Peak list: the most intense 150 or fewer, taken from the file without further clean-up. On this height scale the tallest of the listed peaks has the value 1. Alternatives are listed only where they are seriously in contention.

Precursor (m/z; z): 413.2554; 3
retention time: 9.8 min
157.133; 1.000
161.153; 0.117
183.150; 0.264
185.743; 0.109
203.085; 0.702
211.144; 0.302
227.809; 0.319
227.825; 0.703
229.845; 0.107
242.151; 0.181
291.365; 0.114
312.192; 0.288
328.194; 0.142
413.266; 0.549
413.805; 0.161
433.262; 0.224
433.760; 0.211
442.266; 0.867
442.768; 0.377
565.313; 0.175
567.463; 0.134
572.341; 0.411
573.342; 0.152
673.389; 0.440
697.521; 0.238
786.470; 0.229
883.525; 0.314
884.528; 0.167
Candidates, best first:
1) ALGLPLTPKAEK (90%)
Calculated monoisotopic mass: 1236.7442 Da
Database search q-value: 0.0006
Precursor neutral mass: 1236.744 Da
Residues the ladder does not order: A1-G3, P8-K12
Peaks accounted for: 157.133 is a2 | 442.266 is y8^2+ | 673.389 is y6 | 572.341 is y5 | 442.768 is y8^2+ iso1 | 883.525 is y8 | 211.144 is internal LP | 312.192 is internal PLT | 183.150 is internal LP-28 | 786.470 is y7 | 433.262 is y8-18^2+ | 433.760 is y8-18^2+ iso1 | 242.151 is b3 | 884.528 is y8 iso1 | 573.342 is y5 iso1 | 328.194 is y6-18^2+

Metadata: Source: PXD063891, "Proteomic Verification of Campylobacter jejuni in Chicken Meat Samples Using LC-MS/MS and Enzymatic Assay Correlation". Colonies lysed in urea or SDS loading buffer with heat, short SDS-PAGE stacking into one band, in-gel trypsin digestion, desalting; nanoLC C18 20-min gradient, Orbitrap Exploris 240 positive mode DDA. Conditions of this sample: material: bacterial colonies isolated from retail chicken meat; medium: selective agar, microaerobic, 37 °C; extract: whole-cell lysate, in-gel trypsin digest. The enzyme used for digestion was trypsin. MS used: Orbitrap Exploris 240.